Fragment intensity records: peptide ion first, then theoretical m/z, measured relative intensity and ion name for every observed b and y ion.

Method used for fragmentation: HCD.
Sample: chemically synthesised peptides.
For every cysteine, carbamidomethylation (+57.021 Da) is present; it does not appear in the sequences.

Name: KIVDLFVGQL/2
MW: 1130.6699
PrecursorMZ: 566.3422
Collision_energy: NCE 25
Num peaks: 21
132.102 44 y1+
242.186 6 b2+
260.160 21 y2+
285.186 1 b5++
317.182 50 y3+
341.255 26 b3+
358.721 5 b6++
408.255 23 b7++
416.250 25 y4+
436.766 17 b8++
456.282 12 b4+
500.795 19 b9++
563.319 28 y5+
569.366 46 b5+
676.403 3 y6+
716.434 61 b6+
791.430 4 y7+
815.503 100 b7+
872.524 23 b8+
890.498 3 y8+
1000.583 37 b9+

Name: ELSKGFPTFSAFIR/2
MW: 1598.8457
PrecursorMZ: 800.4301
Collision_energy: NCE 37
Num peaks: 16
175.119 38 y1+
243.134 7 b2+
288.203 9 y2+
330.166 13 b3+
458.261 2 b4+
506.309 4 y4+
515.282 6 b5+
593.341 6 y5+
662.351 4 b6+
740.409 6 y6+
841.457 11 y7+
938.509 100 y8+
1085.578 14 y9+
1142.599 56 y10+
1270.694 5 y11+
1357.726 9 y12+

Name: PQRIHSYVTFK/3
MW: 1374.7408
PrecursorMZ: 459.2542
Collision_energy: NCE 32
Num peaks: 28
147.113 66 y1+
191.614 4 b3++
226.119 5 b2+
248.156 2 b4++
294.181 42 y2+
316.685 39 b5++
329.184 2 y5++
360.201 60 b6++
382.220 20 b3+
395.229 34 y3+
441.229 5 y7++
441.733 100 b7++
491.267 51 b8++
494.297 21 y4+
495.304 16 b4+
541.791 20 b9++
575.822 8 y9++
615.325 6 b10++
632.363 23 b5+
639.851 37 y10++
657.361 13 y5+
719.395 11 b6+
744.393 20 y6+
881.452 3 y7+
882.458 11 b7+
981.526 4 b8+
994.536 1 y8+
1082.574 2 b9+

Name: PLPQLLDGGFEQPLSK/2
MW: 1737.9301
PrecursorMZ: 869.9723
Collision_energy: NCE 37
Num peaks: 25
147.113 7 y1+
211.144 25 b2+
234.145 41 y2+
308.197 2 b3+
347.229 8 y3+
436.255 8 b4+
444.282 100 y4+
453.240 1 y8++
549.340 5 b5+
572.340 7 y5+
662.424 2 b6+
701.383 6 y6+
764.904 2 y14++
777.451 1 b7+
848.451 3 y7+
891.493 1 b9+
905.473 4 y8+
962.494 16 y9+
1038.562 1 b10+
1077.521 15 y10+
1190.605 11 y11+
1295.663 1 b12+
1303.689 9 y12+
1431.748 1 y13+
1528.801 3 y14+

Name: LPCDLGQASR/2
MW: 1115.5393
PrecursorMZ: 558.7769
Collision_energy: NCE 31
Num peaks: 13
175.119 12 y1+
211.144 11 b2+
262.151 2 y2+
333.188 3 y3+
371.175 2 b3+
453.709 5 y8++
461.247 1 y4+
486.202 6 b4+
502.235 100 y9++
518.268 13 y5+
631.352 7 y6+
746.379 14 y7+
1003.463 4 y9+

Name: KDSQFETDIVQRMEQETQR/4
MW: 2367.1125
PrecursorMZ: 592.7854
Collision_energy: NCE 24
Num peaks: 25
175.119 15 y1+
244.129 3 b2+
368.169 6 b6++
404.225 4 y3+
418.693 5 b7++
435.551 5 y10+++
459.220 12 b4+
473.245 3 y11+++
476.206 8 b8++
532.748 4 b9++
533.268 9 y4+
539.259 11 y8++
545.270 9 y13+++
582.283 6 b10++
588.284 44 y14+++
603.288 65 y9++
606.288 23 b5+
652.822 100 y10++
661.326 5 y5+
709.364 31 y11++
735.331 17 b6+
766.878 37 y12++
817.402 31 y13++
951.405 21 b8+
1064.490 9 b9+

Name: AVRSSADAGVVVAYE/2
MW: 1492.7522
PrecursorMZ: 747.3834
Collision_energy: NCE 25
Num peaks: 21
148.060 15 y1+
171.113 2 b2+
311.124 72 y2+
327.214 3 b3+
382.161 17 y3+
408.204 4 b9++
457.738 42 b10++
481.229 13 y4+
507.272 100 b11++
556.807 75 b12++
572.315 3 b6+
580.298 8 y5+
592.325 36 b13++
673.857 6 b14++
687.342 8 b7+
758.379 6 b8+
815.401 11 b9+
914.469 52 b10+
1013.537 57 b11+
1112.606 44 b12+
1183.643 59 b13+